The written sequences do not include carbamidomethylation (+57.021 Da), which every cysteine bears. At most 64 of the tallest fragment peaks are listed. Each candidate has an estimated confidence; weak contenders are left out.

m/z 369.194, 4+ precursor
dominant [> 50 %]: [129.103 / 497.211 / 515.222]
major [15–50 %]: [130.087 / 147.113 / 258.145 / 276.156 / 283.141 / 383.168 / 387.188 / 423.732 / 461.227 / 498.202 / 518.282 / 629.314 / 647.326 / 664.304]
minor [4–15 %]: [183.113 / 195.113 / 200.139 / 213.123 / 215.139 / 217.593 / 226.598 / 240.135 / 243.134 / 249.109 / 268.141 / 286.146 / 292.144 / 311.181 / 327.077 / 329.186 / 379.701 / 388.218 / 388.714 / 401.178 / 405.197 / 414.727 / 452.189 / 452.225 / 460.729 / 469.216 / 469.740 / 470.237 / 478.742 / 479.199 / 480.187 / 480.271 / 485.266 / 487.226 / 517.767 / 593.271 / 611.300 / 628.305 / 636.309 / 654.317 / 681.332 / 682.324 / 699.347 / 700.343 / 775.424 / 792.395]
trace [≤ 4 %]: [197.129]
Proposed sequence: ERDNLAKELEEK (prob. 99%)
PTMs: none
Molecular formula: C61H104N18O24
Calculated mass: 1472.7471 Da
Bond coverage: 9 of 11
Protein's organism: Homo sapiens
Measured neutral mass: 1472.747 Da
Residues whose order the peaks leave open: E1-D3
Annotation: 129.103: y1-H2O | 130.087: y1-NH3 | 147.113: y1 | 200.139: internal AK | 215.139: internal EL-CO | 243.134: internal EL | 249.109: b4-H2O 2+ | 258.145: y2-H2O | 268.141: b2-H2O | 276.156: y2 | 379.701: y6-NH3 2+ | 383.168: b3-H2O | 387.188: y3-H2O | 388.218: y6 2+ | 401.178: b3 | 405.197: y3 | 414.727: y7-H2O 2+ | 423.732: y7 2+ | 469.740: b8-H2O 2+ | 478.742: b8 2+ | 480.271: y8 2+ | 487.226: a4 | 497.211: b4-H2O | 498.202: b4-NH3 | 515.222: b4 | 518.282: y4 | 628.305: b5 | 629.314: y5-H2O | 647.326: y5 | 681.332: b6-H2O | 682.324: b6-NH3 | 699.347: b6 | 775.424: y6

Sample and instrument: Organism of origin: Homo sapiens. Digested with trypsin. Peptide fragmentation: HCD.